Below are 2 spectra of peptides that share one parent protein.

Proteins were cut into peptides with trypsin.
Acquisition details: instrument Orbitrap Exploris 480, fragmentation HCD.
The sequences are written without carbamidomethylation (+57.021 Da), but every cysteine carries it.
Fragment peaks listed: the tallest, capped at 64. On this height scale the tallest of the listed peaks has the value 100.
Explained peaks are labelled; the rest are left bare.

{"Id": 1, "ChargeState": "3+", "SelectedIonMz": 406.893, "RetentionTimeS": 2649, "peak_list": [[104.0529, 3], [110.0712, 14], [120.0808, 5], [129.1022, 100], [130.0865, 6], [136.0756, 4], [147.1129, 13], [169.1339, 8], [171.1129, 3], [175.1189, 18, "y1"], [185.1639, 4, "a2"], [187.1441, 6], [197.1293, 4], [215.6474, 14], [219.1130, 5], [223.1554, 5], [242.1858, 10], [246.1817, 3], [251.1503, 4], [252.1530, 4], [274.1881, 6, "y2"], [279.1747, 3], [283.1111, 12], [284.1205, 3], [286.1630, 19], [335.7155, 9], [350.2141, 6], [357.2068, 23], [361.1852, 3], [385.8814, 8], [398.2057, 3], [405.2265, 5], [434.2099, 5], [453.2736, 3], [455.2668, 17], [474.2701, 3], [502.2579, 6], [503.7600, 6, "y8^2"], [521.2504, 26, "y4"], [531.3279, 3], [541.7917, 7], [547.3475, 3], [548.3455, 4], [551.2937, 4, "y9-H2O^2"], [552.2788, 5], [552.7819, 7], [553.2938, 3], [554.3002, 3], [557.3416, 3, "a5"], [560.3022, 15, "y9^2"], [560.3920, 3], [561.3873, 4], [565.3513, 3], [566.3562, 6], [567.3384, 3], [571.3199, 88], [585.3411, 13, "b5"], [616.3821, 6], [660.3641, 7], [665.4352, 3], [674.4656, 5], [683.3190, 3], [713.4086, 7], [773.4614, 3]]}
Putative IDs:
- VLRDTLSCVR 0.99

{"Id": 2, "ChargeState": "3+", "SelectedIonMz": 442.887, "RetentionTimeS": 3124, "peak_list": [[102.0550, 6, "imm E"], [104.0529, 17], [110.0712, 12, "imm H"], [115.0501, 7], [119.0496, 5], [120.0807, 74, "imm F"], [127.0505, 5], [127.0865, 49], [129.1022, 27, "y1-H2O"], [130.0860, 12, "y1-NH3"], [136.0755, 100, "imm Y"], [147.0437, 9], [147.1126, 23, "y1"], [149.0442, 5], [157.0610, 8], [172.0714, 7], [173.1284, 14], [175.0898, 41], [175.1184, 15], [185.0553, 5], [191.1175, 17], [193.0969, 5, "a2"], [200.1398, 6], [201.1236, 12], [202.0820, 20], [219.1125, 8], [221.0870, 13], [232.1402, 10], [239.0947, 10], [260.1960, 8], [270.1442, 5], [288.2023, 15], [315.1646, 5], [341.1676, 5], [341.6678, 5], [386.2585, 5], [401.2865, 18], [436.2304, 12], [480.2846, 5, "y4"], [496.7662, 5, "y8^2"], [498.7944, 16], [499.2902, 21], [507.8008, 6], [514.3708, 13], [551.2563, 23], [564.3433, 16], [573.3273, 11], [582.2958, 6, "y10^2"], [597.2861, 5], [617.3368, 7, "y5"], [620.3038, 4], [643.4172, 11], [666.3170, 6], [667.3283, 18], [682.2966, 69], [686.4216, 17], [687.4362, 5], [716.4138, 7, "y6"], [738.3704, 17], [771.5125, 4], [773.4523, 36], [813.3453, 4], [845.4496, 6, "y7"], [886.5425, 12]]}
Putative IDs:
- YGNFEVHYAVK 0.99
Another precursor seems to contribute: SNIQDKELILR/3 at m/z 443.59, with 175.12 y1; 202.08 b2; 288.20 y2; 315.16 b3; 401.29 y3; 514.37 y4; 643.42 y5; 771.51 y6

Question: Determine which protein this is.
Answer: Diaminopimelate decarboxylase (lysA, A0AAQ0LU00, Bacteroides intestinalis).

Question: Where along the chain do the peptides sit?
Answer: VLRDTLSCVR (24-33), YGNFEVHYAVK (39-49).

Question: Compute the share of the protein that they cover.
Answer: 5% of the sequence (21 out of 386 residues).